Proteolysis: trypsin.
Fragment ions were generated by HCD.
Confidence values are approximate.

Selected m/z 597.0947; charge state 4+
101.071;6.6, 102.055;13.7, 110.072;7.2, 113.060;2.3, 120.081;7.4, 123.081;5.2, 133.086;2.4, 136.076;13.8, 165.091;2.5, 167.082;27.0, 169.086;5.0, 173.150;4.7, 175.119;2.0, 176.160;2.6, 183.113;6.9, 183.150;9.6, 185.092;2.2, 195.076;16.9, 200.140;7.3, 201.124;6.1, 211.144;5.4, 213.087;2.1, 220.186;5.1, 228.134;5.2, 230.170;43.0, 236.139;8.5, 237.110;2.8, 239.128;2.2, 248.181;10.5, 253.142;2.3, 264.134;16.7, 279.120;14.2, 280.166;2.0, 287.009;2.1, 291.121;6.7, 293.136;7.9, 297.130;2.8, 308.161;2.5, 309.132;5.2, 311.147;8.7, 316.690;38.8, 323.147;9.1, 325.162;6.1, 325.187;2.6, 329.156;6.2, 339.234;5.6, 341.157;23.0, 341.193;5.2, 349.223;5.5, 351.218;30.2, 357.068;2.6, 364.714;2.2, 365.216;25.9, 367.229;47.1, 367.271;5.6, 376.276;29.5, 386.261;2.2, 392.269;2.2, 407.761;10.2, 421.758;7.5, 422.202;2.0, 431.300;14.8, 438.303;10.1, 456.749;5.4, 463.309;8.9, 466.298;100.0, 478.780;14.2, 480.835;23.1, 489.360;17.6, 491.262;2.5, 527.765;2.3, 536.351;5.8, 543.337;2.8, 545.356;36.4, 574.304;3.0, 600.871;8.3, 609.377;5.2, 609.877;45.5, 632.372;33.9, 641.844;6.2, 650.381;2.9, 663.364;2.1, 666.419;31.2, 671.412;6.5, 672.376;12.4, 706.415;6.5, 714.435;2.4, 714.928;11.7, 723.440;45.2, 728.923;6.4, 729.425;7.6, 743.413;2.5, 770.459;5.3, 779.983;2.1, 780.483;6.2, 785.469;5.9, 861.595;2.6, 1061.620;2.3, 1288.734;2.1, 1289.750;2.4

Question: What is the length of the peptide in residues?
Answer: 14 residues.

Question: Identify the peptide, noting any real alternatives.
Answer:
#1 (tmt)-HVPS(ph)PLNLEEVQK(tmt)K(tmt): confident

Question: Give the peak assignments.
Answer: 466.298 is b2, 367.229 is b1, 609.877 is y6++, 723.440 is y8++, 230.170 is whole tag, 316.690 is b4-H3PO4++, 545.356 is y5++, 632.372 is b4-H3PO4, 666.419 is y7++, 376.276 is y1, 365.216 is b5-H3PO4++, 480.835 is y4++, 431.300 is y3++, 478.780 is b7-H3PO4++, 102.055 is immonium E, 714.928 is y8-NH3++, 438.303 is a2, 183.150 is internal PL-CO, 600.871 is y6-H2O++, 729.425 is b5-H3PO4, 421.758 is b6-H3PO4++, 200.140 is internal LN-CO, 110.072 is immonium H, 101.071 is immonium Q, 536.351 is y5-H2O++, 339.234 is a1, 367.271 is y2++, 211.144 is internal PL, 228.134 is internal LN, 861.595 is y3, 325.187 is internal PLN, 714.435 is y8-H2O++, 527.765 is b7++, 779.983 is y9++

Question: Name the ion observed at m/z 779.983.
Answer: mz=779.983; ion=y9++; description=the last 9 residues (LNLEEVQKK), charge 2+

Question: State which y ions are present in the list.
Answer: y1, y2, y3, y4, y5, y6, y7, y8 and y9.